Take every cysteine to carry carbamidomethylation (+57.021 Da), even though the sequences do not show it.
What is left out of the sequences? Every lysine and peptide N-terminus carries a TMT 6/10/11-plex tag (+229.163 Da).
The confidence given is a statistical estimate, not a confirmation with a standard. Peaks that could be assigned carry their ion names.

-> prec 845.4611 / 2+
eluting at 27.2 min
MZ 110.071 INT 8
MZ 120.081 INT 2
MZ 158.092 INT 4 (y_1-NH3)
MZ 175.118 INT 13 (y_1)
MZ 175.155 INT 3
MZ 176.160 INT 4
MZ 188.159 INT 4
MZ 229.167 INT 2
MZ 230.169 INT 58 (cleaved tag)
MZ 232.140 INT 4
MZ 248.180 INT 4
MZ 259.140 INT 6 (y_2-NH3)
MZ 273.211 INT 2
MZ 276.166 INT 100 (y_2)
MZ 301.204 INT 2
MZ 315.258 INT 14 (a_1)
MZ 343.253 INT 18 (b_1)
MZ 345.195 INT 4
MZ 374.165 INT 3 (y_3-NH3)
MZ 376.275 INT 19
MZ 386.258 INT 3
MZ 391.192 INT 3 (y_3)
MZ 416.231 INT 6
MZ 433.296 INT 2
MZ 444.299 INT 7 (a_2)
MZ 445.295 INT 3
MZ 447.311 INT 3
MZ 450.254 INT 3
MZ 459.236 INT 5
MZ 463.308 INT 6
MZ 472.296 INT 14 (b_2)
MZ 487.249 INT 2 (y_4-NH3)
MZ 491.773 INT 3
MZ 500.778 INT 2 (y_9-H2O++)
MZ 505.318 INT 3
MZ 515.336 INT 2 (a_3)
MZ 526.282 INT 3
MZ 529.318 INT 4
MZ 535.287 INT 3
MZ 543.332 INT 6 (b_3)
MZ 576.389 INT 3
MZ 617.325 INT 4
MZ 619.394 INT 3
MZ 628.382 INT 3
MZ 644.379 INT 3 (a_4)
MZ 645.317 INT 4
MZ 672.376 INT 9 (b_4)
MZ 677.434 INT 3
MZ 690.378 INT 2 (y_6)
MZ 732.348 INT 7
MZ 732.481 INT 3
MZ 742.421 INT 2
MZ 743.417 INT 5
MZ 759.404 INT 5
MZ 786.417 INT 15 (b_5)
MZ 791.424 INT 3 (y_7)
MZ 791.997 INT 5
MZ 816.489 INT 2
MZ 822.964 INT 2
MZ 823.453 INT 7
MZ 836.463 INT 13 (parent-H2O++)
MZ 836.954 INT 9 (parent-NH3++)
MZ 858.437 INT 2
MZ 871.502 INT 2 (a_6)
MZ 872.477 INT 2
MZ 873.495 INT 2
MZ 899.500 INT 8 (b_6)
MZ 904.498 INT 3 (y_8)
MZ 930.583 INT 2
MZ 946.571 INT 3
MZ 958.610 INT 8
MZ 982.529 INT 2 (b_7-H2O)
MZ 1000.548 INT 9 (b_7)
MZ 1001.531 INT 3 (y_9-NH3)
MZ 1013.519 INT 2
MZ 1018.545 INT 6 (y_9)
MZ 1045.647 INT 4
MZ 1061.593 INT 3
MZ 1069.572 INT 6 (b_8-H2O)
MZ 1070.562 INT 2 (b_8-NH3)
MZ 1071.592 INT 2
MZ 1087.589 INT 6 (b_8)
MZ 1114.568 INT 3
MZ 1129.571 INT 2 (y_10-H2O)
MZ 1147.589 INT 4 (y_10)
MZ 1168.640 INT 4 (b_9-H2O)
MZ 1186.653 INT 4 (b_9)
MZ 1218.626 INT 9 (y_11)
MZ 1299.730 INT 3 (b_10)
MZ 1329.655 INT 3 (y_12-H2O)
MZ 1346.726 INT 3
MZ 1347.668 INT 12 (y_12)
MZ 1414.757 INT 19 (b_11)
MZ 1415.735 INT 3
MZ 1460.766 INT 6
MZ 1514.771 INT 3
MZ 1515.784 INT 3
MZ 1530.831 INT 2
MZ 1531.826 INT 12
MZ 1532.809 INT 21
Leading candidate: IEAENLTSVIDTR
Conf.: very high
Molecular formula: C69[13C]4H125N18[15N]O26
Theoretical neutral mass: 1688.9148 Da
Explained intensity: 62%
Backbone bonds with an ion: 12 of 12
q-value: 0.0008
Precursor neutral mass: 1688.908 Da
Residues whose order the peaks leave open: none

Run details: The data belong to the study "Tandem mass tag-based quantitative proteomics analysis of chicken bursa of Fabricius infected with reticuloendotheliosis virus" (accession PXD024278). The biological material was derived from Gallus gallus. Conditions of this sample: strain: specific-pathogen-free chicken; material: bursa of Fabricius; fraction: 8. Cleaved with trypsin. Spectra were recorded on Q Exactive Plus using HCD fragmentation.